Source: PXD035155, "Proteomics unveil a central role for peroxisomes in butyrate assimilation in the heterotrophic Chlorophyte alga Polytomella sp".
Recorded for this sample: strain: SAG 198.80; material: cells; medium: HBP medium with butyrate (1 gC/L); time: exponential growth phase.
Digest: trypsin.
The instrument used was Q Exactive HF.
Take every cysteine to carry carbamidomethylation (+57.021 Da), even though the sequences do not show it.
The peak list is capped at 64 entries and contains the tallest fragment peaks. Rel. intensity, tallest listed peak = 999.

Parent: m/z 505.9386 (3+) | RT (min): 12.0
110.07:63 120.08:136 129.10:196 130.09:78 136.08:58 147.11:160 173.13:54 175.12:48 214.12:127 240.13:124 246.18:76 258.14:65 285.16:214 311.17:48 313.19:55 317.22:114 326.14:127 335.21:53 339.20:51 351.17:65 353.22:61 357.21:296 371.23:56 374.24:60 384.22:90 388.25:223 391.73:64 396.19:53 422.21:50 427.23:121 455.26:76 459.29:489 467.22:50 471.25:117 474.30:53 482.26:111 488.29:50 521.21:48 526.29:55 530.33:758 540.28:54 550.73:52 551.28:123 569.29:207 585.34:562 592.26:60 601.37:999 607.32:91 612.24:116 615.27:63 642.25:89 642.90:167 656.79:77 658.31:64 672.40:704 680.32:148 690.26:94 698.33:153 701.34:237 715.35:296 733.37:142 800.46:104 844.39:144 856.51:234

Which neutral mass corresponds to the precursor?
(m/z − 1.00728) × 3 = 1514.794 Da.

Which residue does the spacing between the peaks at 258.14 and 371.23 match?
The step is 113.09; leucine or isoleucine (L/I) has residue mass 113.08 and matches it.

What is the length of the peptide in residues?
Residue count: 15.

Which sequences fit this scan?
1) EKLESEQAAAAAAVK [0.99]

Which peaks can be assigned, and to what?
147.11 = y(1), 246.18 = y(2), 317.22 = y(3), 388.25 = y(4), 459.29 = y(5), 530.33 = y(6), 601.37 = y(7), 672.40 = y(8), 800.46 = y(9), 258.14 = b(2), 371.23 = b(3), 129.10 = y(1)-H2O, 130.09 = y(1)-NH3, 240.13 = b(2)-H2O, 353.22 = b(3)-H2O, 482.26 = b(4)-H2O, 569.29 = b(5)-H2O, 698.33 = b(6)-H2O, 214.12 = int(AAA), 285.16 = int(AAAA), 313.19 = int(AAAV)